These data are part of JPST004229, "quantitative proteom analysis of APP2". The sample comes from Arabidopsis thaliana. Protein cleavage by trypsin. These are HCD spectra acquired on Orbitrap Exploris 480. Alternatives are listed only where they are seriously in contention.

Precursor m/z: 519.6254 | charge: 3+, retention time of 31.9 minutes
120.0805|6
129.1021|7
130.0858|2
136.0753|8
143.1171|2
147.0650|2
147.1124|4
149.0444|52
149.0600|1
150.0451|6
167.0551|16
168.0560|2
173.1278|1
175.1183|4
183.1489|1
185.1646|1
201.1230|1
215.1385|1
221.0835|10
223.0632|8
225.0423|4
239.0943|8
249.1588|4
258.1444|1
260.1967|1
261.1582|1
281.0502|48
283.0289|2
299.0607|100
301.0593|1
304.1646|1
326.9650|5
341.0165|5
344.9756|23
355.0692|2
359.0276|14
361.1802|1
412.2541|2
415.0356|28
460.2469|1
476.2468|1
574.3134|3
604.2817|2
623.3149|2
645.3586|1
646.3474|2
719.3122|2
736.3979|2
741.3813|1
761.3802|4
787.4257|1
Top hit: KSTSVAPVAANVGDLK, very likely
Modified residues: none | Chemical formula: C67H117N19O23 | Explained intensity: 5% | Bonds covered: 5 of 15 | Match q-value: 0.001 | Measured neutral mass: 1555.854 Da | Order taken from the database: K1-A6, P7-V8, N11-D14
What each peak is: 129.10 is y1-H2O | 130.09 is y1-NH3 | 147.11 is y1 | 260.20 is y2 | 574.31 is b6 | 645.36 is y6 | 787.43 is y8
Probably co-isolated: FGVIYGGAQK, charge 2, m/z 520.28; its peaks: 304.16 is b3 | 460.25 is y5 | 623.31 is y6 | 736.40 is y7